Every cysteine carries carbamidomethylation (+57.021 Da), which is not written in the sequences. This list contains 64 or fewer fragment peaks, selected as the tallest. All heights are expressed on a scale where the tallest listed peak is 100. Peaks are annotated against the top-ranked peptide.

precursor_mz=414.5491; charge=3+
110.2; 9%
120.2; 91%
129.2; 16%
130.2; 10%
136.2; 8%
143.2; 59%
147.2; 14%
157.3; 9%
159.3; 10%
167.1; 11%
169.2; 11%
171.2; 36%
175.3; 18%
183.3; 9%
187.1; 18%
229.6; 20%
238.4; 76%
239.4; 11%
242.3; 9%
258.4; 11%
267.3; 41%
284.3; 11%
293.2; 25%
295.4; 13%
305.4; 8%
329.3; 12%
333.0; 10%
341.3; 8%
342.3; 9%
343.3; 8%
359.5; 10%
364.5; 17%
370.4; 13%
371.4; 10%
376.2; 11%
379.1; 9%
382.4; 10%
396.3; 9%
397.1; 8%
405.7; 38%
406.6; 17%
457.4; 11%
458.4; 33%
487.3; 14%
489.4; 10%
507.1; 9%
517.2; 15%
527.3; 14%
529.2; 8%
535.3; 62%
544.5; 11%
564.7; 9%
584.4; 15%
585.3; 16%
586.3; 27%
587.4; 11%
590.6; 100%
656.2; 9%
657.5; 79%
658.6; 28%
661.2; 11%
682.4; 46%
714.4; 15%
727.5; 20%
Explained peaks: 147.2 (y1) | 458.4 (y4) | 657.5 (y7) | 535.3 (y11^2) | 585.3 (b6) | 293.2 (b6^2) | 656.2 (b7) | 727.5 (b8) | 364.5 (b8^2) | 129.2 (y1-H2O) | 341.3 (b4-H2O) | 658.6 (y7 iso1)
Ranked matches:
1. ATEGPEAAGLTPK, firm
Modified residues: none; Formula: C53H88N14O20; Monoisotopic mass: 1240.6299 Da; Precursor error: -3.6 ppm; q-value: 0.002; Source protein: EH domain-binding protein 1-like protein 1 (Ehbp1l1, Q99MS7); Organism: Mus musculus; Precursor neutral mass: 1240.625 Da; Order not fixed by the main ion series: A1-T2, E3-E6, L10-P12

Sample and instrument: The sample was sourced from Mus musculus. Conditions of this sample: material: retina; genotype: RhoP23H/WT heterozygous; health: retinitis pigmentosa model (autosomal dominant). Protease used: trypsin. Run on Orbitrap Fusion Lumos, fragmented with HCD. MS2 resolution: low (0.5 m/z tolerance).